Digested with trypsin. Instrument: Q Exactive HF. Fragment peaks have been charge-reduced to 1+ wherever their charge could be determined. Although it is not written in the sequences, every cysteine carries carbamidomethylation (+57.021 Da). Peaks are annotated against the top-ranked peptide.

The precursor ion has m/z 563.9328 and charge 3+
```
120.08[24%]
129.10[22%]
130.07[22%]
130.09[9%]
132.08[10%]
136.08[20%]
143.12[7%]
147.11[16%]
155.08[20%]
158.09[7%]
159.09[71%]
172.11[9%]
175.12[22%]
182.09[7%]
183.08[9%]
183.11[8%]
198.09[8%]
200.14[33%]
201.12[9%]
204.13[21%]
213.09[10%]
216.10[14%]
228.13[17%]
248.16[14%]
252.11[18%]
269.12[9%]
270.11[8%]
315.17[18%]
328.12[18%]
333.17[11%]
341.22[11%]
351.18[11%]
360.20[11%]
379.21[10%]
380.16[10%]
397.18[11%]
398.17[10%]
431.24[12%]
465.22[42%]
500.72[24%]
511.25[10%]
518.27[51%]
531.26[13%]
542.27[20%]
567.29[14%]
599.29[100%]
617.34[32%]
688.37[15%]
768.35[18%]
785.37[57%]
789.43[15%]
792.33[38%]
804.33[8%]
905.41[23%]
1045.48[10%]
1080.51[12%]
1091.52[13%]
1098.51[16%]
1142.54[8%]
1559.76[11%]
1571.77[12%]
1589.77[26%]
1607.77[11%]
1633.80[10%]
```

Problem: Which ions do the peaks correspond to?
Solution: imm(F) 120.08, imm(Y) 136.08, y1-NH3 158.09, imm(W) 159.09, y1 175.12, int PD 213.09, b2 252.11, int PDD 328.12, b3-H2O 333.17, b3 351.18, y3 379.21, b4 465.22, y4 542.27, y5 599.29, y6-NH3 768.35, y6 785.37, b7 792.33, b8 905.41

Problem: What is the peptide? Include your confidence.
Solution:
* HNVNPDDLWGYGFR: secure

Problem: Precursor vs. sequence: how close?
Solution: The theoretical m/z is 563.9305, which gives an error of +4.1 ppm.

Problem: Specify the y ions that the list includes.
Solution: y1, y3, y4, y5 and y6.

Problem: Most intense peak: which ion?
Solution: The peak at m/z 599.29 comes from y5, that is, the last 5 residues (GYGFR), charge 1+.

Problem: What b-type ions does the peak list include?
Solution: b2, b3, b4, b7 and b8.